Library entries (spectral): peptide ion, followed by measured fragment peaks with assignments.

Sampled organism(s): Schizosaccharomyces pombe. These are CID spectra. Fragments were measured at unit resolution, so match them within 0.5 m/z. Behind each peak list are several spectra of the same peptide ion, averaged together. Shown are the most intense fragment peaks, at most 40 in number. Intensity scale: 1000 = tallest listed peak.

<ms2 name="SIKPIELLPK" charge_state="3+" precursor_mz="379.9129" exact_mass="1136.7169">
<mz>129.2 173.1 201.2 235.6 244.2 249.0 256.3 270.3 311.5 320.9 323.1 325.8 334.6 335.3 357.3 358.3 361.2 362.2 364.5 368.0 370.5 371.3 373.3 374.0 391.3 440.4 447.7 460.6 468.3 469.5 470.4 471.4 476.2 526.2 539.3 581.4 599.4 668.4 669.4 781.4</mz>
<rel_int>29 229 137 78 135 54 154 28 74 126 54 59 327 70 183 29 85 77 32 47 172 65 42 88 59 29 43 173 118 1000 416 75 47 28 83 41 68 163 38 43</rel_int>
<ann>"y1-H2O" "a2" "b2" "" "y2" "" "" "b5++" "" "" "" "" "b6++" "" "y3" "y3 iso1" "" "" "" "" "" "" "" "precursor-H2O+++" "b7++" "" "" "" "" "y8++" "y4" "y4 iso1" "" "" "b5" "y5-H2O" "y5" "b6" "b6 iso1" "b7"</ann>
</ms2>
Estimated probability: 0.99

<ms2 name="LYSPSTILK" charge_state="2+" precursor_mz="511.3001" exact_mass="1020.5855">
<mz>249.2 250.3 251.1 277.2 278.2 364.3 365.2 373.3 391.9 397.8 419.2 431.9 438.8 465.3 472.9 475.4 476.1 482.5 484.3 487.6 488.8 490.3 493.0 493.9 495.9 502.4 503.0 561.2 580.9 644.0 658.5 690.5 708.1 727.4 728.4 745.5 746.6 838.7 857.6 908.5</mz>
<rel_int>136 16 20 173 20 339 15 19 27 18 29 18 33 32 27 56 42 20 49 21 43 47 115 56 47 1000 166 25 32 22 119 15 15 125 25 469 60 22 16 24</rel_int>
<ann>"a2" "" "" "b2" "" "b3" "b3 iso1" "y3" "" "" "" "" "" "" "" "" "" "" "" "" "" "" "" "" "" "precursor-H2O++" "" "" "" "" "y6" "" "" "y7-H2O" "" "y7" "y7 iso1" "" "b8-H2O" "y8"</ann>
</ms2>
Estimated probability: 0.99

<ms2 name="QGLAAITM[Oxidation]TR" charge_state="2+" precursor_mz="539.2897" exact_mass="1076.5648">
<mz>168.1 276.2 280.5 282.2 299.1 325.1 352.3 353.2 370.3 396.2 423.2 424.2 425.2 441.2 446.2 460.3 489.3 498.3 504.1 506.2 507.4 508.4 509.3 513.3 520.6 521.6 524.3 525.3 530.4 531.3 554.3 637.3 638.3 644.4 708.4 709.4 779.4 780.4 817.4 892.4</mz>
<rel_int>17 37 18 36 59 17 29 71 18 20 87 214 26 22 21 105 17 127 18 19 28 15 33 16 20 63 249 21 1000 33 15 266 50 15 170 27 150 24 16 26</rel_int>
<ann>"b2-H2O" "y2" "" "b3-NH3" "b3" "" "b4-H2O" "b4-NH3" "" "" "y3" "b5-NH3" "b5-NH3 iso1" "b5" "" "" "" "" "" "" "" "" "" "" "" "" "y4" "y4 iso1" "precursor-H2O++" "" "b6" "y5" "" "" "y6" "y6 iso1" "y7" "y7 iso1" "" "y8"</ann>
</ms2>
Estimated probability: 0.99